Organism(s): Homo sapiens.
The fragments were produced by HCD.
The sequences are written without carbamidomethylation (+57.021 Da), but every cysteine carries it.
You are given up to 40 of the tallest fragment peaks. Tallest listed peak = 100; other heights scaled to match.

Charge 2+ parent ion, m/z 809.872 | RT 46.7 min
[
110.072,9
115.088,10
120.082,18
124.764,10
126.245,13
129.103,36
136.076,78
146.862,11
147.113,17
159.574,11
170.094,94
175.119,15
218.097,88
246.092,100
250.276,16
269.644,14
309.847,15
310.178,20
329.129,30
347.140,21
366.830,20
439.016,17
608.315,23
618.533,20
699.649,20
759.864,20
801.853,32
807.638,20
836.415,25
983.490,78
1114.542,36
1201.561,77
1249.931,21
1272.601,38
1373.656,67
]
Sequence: NMTASMFDLSMKDK [0.99]
Mods: none | Chemical formula: C67H111N17O23S3 | Calculated monoisotopic mass: 1617.7201 Da | Bonds covered: 8 of 13 | Neutral mass: 1617.729 Da
Explained peaks:
[
110.072,9 = n/a
115.088,10 = n/a
120.082,18 = F immonium
124.764,10 = n/a
126.245,13 = n/a
129.103,36 = y1-H2O
136.076,78 = n/a
146.862,11 = n/a
147.113,17 = y1
159.574,11 = n/a
170.094,94 = n/a
175.119,15 = n/a
218.097,88 = a2
246.092,100 = b2
250.276,16 = n/a
269.644,14 = n/a
309.847,15 = n/a
310.178,20 = n/a
329.129,30 = b3-H2O
347.140,21 = b3
366.830,20 = n/a
439.016,17 = n/a
608.315,23 = y5
618.533,20 = n/a
699.649,20 = n/a
759.864,20 = n/a
801.853,32 = n/a
807.638,20 = n/a
836.415,25 = y7
983.490,78 = y8
1114.542,36 = y9
1201.561,77 = y10
1249.931,21 = n/a
1272.601,38 = y11
1373.656,67 = y12
]